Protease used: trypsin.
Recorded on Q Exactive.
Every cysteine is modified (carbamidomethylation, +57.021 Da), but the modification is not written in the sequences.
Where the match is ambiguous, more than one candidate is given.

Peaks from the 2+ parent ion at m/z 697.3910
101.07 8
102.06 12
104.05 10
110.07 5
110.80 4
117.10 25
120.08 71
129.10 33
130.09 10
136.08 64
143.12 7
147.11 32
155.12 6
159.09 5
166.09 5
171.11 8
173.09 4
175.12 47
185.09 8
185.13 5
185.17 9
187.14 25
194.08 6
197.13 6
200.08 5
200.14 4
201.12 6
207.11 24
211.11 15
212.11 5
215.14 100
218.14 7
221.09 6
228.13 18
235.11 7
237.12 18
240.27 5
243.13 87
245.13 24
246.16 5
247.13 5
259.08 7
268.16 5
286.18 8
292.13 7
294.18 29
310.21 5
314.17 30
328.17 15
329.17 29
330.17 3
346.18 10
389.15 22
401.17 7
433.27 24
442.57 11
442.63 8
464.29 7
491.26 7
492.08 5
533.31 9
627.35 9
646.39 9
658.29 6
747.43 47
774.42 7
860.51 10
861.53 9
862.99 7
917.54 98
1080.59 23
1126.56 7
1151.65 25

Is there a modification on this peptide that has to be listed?
No, none.

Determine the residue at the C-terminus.
Arginine (R).

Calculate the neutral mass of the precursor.
1392.767 Da; that is (m/z − 1.00728) times 2.

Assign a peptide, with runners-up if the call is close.
LEAYGLTLSSIAR
ID confidence: 99%

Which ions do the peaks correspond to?
102.06 [imm(E)], 136.08 [imm(Y)], 143.12 [internal-GL-CO], 171.11 [internal-GL], 175.12 [y1], 185.13 [internal-IA], 201.12 [internal-LS], 207.11 [internal-AY-CO], 215.14 [a2], 221.09 [internal-YG], 235.11 [internal-AY], 243.13 [b2], 246.16 [y2], 286.18 [a3], 292.13 [internal-AYG], 314.17 [b3], 533.31 [y5], 646.39 [y6], 747.43 [y7], 860.51 [y8], 917.54 [y9], 1080.59 [y10], 1151.65 [y11]

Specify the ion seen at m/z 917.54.
That's y9 at m/z 917.54, in other words the last 9 residues (GLTLSSIAR), charge 1+.